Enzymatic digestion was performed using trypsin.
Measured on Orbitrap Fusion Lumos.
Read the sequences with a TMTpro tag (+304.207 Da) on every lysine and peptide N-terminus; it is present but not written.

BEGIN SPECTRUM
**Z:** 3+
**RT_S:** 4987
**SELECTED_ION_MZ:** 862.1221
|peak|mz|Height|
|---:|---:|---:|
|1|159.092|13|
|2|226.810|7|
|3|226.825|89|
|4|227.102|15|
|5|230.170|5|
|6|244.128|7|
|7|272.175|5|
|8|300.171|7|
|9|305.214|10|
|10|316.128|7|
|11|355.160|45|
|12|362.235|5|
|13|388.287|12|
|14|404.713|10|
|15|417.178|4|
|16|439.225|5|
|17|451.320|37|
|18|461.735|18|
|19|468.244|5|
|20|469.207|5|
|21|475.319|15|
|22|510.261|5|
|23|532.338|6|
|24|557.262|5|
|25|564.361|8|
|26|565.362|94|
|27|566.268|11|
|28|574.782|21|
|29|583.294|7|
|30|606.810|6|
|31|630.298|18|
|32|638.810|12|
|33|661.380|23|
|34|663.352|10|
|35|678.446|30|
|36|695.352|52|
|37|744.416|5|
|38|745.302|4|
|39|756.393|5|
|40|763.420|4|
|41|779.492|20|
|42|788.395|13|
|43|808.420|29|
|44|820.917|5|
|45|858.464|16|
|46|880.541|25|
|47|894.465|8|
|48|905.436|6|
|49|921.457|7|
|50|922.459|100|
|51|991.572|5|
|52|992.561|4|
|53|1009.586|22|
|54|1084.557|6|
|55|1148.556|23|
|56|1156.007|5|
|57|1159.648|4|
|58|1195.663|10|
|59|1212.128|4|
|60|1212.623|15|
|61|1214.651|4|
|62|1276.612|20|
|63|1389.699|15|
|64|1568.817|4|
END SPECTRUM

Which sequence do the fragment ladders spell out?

The precursor at m/z 862.1221 with charge 3+ has a neutral mass of 2583.344 Da.

y series, reading in from the C-terminus, initial value water plus a proton (19.018):
y1 451.320: +432.302 = K(+304.21)
y2 565.362: +114.042 = N
y3 678.446: +113.084 = L/I
y4 779.492: +101.046 = T
y5 880.541: +101.049 = T
y6 1009.586: +129.045 = E
y7 1195.663: +186.077 = W
Intact peptide (MH+) less the final y ion: 1388.69 = a gap that this step does not resolve

For the b series, read from the N-terminus and start from a proton (1.007):
b1 362.235: +361.228 = G with the terminal +304.21
b2 475.319: +113.084 = L/I
b3 532.338: +57.019 = G
b4 661.380: +129.042 = E
b5 808.420: +147.040 = M(+15.99)
b6 922.459: +114.039 = N
b8 1148.556: +226.097 = possibly E + P (order not shown)
b9 1276.612: +128.056 = Q
b10 1389.699: +113.087 = L/I

Reading, N- to C-terminus: GLGEM(+15.99)N<226.097>QLWETTLNK (unresolved stretches are given as masses). Read L as L or I.

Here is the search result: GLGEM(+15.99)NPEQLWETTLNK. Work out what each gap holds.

PE accounts for the 226.097 gap (calc. 226.095).
Total: 2583.350 Da calculated, 2583.344 Da from the precursor.

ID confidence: 0.99
Fragment annotation:
451.320  y1 +K
565.362  y2 +N
678.446  y3 +L
779.492  y4 +T
880.541  y5 +T
1009.586  y6 +E
1195.663  y7 +W
362.235  b1 +G
475.319  b2 +L
532.338  b3 +G
661.380  b4 +E
808.420  b5 +M(+15.99)
922.459  b6 +N
1148.556  b8 +PE
1276.612  b9 +Q
1389.699  b10 +L
991.572  y6-H2O
992.561  y6-NH3
744.416  b5-CH4SO
858.464  b6-CH4SO
905.436  b6-NH3
1084.557  b8-CH4SO
1212.623  b9-CH4SO
894.465  a6
227.102  int(PE)
272.175  int(LW-CO)
300.171  int(LW)
316.128  int(WE)
355.160  int(PEQ)
417.178  int(WET)
468.244  int(PEQL)
469.207  int(NPEQ)
159.092  W immonium
305.214  tag ion